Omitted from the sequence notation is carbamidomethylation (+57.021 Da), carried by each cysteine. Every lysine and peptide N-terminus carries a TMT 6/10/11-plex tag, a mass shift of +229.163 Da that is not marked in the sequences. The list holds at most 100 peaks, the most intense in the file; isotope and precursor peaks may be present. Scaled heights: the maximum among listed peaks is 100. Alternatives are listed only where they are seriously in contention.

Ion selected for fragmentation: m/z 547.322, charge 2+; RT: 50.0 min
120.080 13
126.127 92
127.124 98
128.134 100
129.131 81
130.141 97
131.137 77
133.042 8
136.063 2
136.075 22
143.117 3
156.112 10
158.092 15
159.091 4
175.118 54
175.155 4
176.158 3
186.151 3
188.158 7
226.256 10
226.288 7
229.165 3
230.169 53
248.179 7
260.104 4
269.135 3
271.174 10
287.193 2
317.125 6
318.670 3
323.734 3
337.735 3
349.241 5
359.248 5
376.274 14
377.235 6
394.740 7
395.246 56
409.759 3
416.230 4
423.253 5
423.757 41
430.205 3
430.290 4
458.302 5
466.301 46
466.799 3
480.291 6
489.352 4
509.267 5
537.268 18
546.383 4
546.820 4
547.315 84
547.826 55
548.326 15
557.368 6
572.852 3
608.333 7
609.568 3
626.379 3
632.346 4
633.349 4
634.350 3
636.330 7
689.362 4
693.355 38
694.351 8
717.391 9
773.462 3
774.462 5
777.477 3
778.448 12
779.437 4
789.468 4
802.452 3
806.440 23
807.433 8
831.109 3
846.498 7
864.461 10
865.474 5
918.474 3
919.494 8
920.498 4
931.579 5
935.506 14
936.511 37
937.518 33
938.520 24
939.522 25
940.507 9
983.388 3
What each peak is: 175.118 = y1, 458.302 = y4, 557.368 = y5, 717.391 = y6, 377.235 = b1, 537.268 = b2, 636.330 = b3, 693.355 = b4, 806.440 = b5, 158.092 = y1-NH3, 271.174 = y2-NH3, 349.241 = a1, 509.267 = a2, 608.333 = a3, 547.315 = precursor++, 317.125 = internal-CVG, 430.205 = internal-CVGL, 120.080 = Imm-F, 133.042 = Imm-C(cam), 230.169 = intact tag, 126.127 = reporter, 127.124 = reporter, 128.134 = reporter, 129.131 = reporter, 130.141 = reporter, 131.137 = reporter
ID: FCVGLLR - 0.98
Calculated mass: 1092.6317 Da | Cleavages seen: 6 of 6 | Protein match: Cytosolic carboxypeptidase 1 (AGTPBP1, Q9UPW5) | Protein positions: 1130-1136 | Order not shown by the fragments: none

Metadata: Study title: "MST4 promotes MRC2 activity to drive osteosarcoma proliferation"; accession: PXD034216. organism=Homo sapiens. Experimental condition: strain: SaOS-2; material: osteosarcoma cells; tmt mix: MST4 overexpression and empty vector control, three replicates each. The proteins had been digested by trypsin. Recorded with HCD fragmentation (instrument: Orbitrap Fusion).